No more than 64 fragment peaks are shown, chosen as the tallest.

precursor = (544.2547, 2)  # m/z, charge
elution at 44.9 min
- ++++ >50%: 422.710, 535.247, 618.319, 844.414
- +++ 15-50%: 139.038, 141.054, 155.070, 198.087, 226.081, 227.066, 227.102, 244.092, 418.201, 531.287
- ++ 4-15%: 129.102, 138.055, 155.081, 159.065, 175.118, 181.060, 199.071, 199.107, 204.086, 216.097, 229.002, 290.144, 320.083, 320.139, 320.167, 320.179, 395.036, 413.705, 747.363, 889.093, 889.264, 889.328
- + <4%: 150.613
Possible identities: {"QDPESLQDR": "99%"}
Chemical formula: C43H70N14O19; Precursor mass error: +0.6 ppm; Backbone bonds with an ion: 7 of 8; Protein match: Plasma protease C1 inhibitor (SERPING1, P05155); Location: 32-40; Species: Homo sapiens; Neutral mass: 1086.495 Da; Termini: one end was not made by the enzyme
Ions assigned: 175.118 [y1], 290.144 [y2], 418.201 [y3], 531.287 [y4], 618.319 [y5], 747.363 [y6], 844.414 [y7], 422.710 [y7++], 244.092 [b2], 413.705 [y7-H2O++], 226.081 [b2-H2O], 227.066 [b2-NH3], 216.097 [a2], 535.247 [p-H2O++], 199.107 [int PE-CO], 227.102 [int PE]

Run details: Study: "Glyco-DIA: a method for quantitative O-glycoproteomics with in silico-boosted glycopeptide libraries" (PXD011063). The sample comes from Homo sapiens. Experimental condition: material: serum; depletion: top 12 abundant proteins depleted; extract: Jacalin lectin enrichment (T/Tn glycopeptides), high-pH fractionated. The enzyme used for digestion was trypsin. Note that the data were acquired on Orbitrap Fusion with HCD fragmentation.